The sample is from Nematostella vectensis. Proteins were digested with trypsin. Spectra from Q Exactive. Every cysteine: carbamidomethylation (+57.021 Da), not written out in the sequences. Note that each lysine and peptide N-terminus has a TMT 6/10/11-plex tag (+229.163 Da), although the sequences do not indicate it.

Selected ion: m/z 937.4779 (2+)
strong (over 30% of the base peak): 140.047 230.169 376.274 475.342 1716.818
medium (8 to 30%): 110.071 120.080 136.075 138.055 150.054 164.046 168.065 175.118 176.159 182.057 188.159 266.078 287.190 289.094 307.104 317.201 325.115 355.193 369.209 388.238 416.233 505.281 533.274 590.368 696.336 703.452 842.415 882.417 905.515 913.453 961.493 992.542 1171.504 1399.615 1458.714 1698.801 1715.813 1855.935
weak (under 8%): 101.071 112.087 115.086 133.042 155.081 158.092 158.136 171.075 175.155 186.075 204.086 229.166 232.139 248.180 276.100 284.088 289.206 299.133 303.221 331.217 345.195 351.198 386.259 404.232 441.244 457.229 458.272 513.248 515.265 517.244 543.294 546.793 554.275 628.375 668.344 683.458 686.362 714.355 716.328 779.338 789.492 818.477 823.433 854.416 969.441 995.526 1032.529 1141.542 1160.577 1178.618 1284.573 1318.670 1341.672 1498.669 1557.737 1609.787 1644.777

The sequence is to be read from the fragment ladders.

The precursor appears at m/z 937.4779 with charge 2+; its neutral mass is 1872.941 Da.

Starting from water plus a proton (19.018), the y series reads from the C-terminus:
y1 376.274: +357.256 = K(+229.16)
y2 475.342: +99.068 = V
y3 590.368: +115.026 = D
y4 703.452: +113.084 = L/I
y5 818.477: +115.025 = D
y6 905.515: +87.038 = S
y7 992.542: +87.027 = S
y8 1178.618: +186.076 = W
y9 1341.672: +163.054 = Y
Remaining mass between the last y ion and MH+: 532.28 = a gap, not read here

b ions: N-terminus first, starting mass one proton (1.007):
b1 317.201: +316.194 = S with the terminal +229.16
b2 404.232: +87.031 = S
b3 533.274: +129.042 = E
b4 696.336: +163.062 = Y
b5 882.417: +186.081 = W
b6 969.441: +87.024 = S
b8 1171.504: +202.063 = possibly A + M, or D + S
b10 1399.615: +228.111 = possibly D + L/I, or E + V, or M + P
b11 1498.669: +99.054 = V
Last b -> MH+ - H2O (whole peptide): 357.27 = K(+229.16)

Matched to SSEYWSSDIDVK, 1872.951 Da calc. These steps cannot tell L from I.

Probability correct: 0.99
Peak labels: y1 (376.274), y2 (475.342), y3 (590.368), y4 (703.452), y5 (818.477), y6 (905.515), y7 (992.542), y8 (1178.618), y9 (1341.672), b1 (317.201), b2 (404.232), b3 (533.274), b4 (696.336), b5 (882.417), b6 (969.441), b8 (1171.504), b10 (1399.615), b11 (1498.669), b3-H2O (515.265), a1 (289.206), a3 (505.281), a4 (668.344), a5 (854.416), immonium Y (136.075), intact tag (230.169)